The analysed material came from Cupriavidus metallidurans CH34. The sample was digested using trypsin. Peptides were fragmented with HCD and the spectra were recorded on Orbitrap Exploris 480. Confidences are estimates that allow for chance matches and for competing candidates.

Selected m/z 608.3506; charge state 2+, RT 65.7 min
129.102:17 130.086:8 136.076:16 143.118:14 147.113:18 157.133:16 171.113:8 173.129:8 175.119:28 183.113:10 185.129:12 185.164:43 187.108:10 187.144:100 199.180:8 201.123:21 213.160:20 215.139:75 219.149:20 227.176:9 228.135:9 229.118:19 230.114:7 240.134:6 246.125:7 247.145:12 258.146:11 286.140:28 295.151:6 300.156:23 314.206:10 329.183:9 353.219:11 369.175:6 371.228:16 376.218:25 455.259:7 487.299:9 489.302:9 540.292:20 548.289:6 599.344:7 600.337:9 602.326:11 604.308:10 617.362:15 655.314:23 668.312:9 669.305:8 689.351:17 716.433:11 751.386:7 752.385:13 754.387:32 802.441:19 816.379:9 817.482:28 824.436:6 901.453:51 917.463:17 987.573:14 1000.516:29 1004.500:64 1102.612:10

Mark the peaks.
147.11 is y1; 376.22 is y3; 489.30 is y4; 617.36 is y5; 716.43 is y6; 817.48 is y7; 987.57 is y9; 1102.61 is y10; 229.12 is b2; 286.14 is b3; 599.34 is b6; 129.10 is y1-H2O; 130.09 is y1-NH3; 600.34 is y5-NH3; 201.12 is a2; 258.15 is a3; 314.21 is int LTV; 329.18 is int TVQ; 371.23 is int GLTV

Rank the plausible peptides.
1. LN(deam)GLTVQITQK [high]